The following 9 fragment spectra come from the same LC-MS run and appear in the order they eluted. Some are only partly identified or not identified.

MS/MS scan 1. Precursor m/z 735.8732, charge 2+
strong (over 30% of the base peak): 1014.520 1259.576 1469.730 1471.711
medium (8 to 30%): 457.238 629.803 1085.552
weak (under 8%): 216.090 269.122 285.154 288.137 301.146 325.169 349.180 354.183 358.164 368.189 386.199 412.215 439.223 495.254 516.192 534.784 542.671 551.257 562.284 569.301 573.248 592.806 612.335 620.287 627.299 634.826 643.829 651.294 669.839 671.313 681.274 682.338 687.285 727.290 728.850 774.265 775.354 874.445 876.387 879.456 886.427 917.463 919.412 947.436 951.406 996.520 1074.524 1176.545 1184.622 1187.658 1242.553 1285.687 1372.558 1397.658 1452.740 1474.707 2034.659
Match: NATVAPPATQSAAGSK
Assignment confidence: fairly confident, 90%
PTMs: none | Molecular formula: C61H103N19O23 | Explained intensity: 37% | Organism: Periconia digitata
Fragment annotation:
b3-H2O 269.12
b4-H2O 368.19
b4 386.20
b5-H2O 439.22
b5 457.24
PPATQ internal 495.25
y13++ 592.81
y14-NH3++ 634.83
y15-H2O++ 669.84
y10 917.46
y11-H2O 996.52
y11 1014.52
y12 1085.55
y13 1184.62
y14 1285.69

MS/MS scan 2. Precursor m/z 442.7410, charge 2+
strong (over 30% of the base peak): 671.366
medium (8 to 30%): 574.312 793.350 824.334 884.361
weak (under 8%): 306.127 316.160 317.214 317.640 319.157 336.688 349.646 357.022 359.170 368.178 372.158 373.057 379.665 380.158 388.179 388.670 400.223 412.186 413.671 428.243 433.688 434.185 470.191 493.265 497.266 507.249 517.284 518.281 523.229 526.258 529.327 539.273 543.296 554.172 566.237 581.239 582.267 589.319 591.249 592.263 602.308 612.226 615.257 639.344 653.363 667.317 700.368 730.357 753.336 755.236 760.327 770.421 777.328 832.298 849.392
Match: unidentified

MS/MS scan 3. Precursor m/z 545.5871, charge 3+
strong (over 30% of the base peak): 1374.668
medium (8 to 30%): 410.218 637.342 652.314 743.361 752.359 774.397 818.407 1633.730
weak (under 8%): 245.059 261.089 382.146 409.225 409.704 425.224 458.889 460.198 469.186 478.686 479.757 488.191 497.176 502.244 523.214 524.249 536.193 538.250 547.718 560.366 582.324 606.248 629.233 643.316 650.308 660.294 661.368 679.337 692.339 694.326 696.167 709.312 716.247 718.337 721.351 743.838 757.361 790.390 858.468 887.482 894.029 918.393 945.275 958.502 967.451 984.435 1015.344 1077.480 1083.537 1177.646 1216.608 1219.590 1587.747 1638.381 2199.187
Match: MEASEEALHLDHPR
Assignment confidence: confident, 99%
PTMs: none | Molecular formula: C68H107N21O24S | Explained intensity: 59% | Organism: Periconia digitata
Fragment annotation:
b2 261.09
y3 409.23
y8++ 479.76
y4 524.25
y5 637.34
y11-H2O++ 643.32
y11++ 652.31
y12-NH3++ 679.34
y13-H2O++ 743.36
y13-NH3++ 743.84
y13++ 752.36
y6-NH3 757.36
y6 774.40
y7 887.48
y8 958.50
y10 1216.61
y12 1374.67

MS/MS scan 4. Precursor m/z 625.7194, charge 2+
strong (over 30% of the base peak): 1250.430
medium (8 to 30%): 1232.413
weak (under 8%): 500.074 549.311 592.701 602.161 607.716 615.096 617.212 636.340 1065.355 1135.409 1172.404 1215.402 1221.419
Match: DAEMDSFVQR + an iron(III) ion in place of three protons (+52.911 Da) (site open)
Assignment confidence: tentative, 40%
Fragment annotation:
y4 549.31
b5 615.10
p-NH3++ 617.21
y5 636.34
y9 1135.41
p 1250.43

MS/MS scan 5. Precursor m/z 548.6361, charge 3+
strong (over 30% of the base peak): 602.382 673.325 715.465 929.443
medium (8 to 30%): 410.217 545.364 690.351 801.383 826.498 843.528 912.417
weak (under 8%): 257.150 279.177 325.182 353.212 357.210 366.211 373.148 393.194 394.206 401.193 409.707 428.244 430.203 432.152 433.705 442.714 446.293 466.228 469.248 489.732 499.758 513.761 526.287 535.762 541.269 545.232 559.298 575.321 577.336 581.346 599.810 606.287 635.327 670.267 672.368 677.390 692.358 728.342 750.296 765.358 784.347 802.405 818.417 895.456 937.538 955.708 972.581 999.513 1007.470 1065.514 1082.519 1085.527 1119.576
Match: KPANFDQQLGVSIVK
Assignment confidence: fairly confident, 90%
PTMs: none | Molecular formula: C74H122N20O22 | Explained intensity: 70% | Organism: Periconia digitata
Fragment annotation:
b3-H2O 279.18
LGVS internal 357.21
b4-NH3 394.21
b7++ 401.19
PANF internal 430.20
y4 446.29
b5-NH3 541.27
PANFD internal 545.23
y5 545.36
b11++ 599.81
y6 602.38
b6 673.33
y7 715.47
b7 801.38
y8-NH3 826.50
y8 843.53
b8-NH3 912.42
b8 929.44
b10-NH3 1082.52

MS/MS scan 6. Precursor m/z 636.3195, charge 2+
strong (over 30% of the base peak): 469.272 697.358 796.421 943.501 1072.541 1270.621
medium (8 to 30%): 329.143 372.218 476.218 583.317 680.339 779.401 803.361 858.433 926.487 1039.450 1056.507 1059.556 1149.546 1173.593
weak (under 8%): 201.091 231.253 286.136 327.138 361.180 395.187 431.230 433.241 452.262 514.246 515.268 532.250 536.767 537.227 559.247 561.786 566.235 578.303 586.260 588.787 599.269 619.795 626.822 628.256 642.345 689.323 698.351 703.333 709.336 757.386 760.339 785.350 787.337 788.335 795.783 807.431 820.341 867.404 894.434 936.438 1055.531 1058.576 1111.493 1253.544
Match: (+43.01)-GVEFVNNPPQK
Assignment confidence: fairly confident, 85%
PTMs: carbamylation on the N-terminus | Molecular formula: C56H86N16O18 | Explained intensity: 64% | Organism: Periconia digitata
Fragment annotation:
b3 329.14
y3 372.22
y4 469.27
b4 476.22
y9++ 536.77
y5 583.32
y6-NH3 680.34
b6 689.32
y6 697.36
y7-NH3 779.40
b7-H2O 785.35
y7 796.42
b7 803.36
y8-NH3 926.49
y8 943.50
y9-NH3 1055.53
y9 1072.54

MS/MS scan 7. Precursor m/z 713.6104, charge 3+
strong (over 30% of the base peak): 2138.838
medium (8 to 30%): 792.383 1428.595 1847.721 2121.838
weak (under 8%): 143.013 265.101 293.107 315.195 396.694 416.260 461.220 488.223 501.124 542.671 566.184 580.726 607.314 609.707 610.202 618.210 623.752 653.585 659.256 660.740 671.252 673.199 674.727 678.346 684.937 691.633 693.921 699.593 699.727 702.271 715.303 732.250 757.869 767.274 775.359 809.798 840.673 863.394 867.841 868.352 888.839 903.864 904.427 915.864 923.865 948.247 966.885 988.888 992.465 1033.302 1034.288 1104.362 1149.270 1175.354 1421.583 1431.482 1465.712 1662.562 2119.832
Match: YELDDEETVAENAEIMSK, carrying an iron(III) ion in place of three protons (+52.911 Da) at an undetermined site
Assignment confidence: tentative, 40%
Fragment annotation:
b2 293.11
y7++ 396.69
y8++ 461.22
y9-NH3++ 488.22
y5 607.31
y17+++ 659.26
y6 678.35
y7-NH3 775.36
y7 792.38
y14++ 809.80
y16++ 923.87
y9 992.47

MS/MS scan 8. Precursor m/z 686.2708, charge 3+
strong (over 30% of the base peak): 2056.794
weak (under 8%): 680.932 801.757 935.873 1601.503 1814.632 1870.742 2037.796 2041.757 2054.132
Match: DASEEFEMLHDDEVIPK + an iron(III) ion in place of three protons (+52.911 Da) (site open)
Assignment confidence: doubtful, 30%
Fragment annotation:
y15++ 935.87
b13 1601.50
y15 1870.74
p 2056.79

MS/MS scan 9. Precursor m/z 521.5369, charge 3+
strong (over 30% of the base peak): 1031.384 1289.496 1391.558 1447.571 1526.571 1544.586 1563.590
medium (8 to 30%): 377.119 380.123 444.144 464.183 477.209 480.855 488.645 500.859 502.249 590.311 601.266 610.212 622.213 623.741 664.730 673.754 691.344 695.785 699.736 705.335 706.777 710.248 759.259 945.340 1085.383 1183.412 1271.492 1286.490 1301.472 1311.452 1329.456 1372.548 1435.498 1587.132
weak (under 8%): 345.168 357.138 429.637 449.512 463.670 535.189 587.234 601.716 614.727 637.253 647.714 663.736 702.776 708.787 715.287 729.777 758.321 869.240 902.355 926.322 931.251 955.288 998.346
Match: DGTTMLWDLNESK plus an iron(III) ion in place of three protons (+52.911 Da), site not determined
Assignment confidence: doubtful, 35%
Fragment annotation:
b4-H2O 357.14
y11+++ 464.18
y5 590.31
b6-H2O 601.27
y12-H2O++ 715.29
y7-H2O 926.32
y10-H2O 1271.49
y10 1289.50
b11-H2O 1311.45
b11 1329.46
y12 1447.57

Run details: Material from Periconia digitata was analysed. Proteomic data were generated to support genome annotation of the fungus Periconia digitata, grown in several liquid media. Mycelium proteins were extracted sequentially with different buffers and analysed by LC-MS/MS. Sample conditions: strain: Y3 (CNCM I-4278); material: mycelium. Digestion of the proteins employed trypsin. The instrument in this experiment was timsTOF Pro.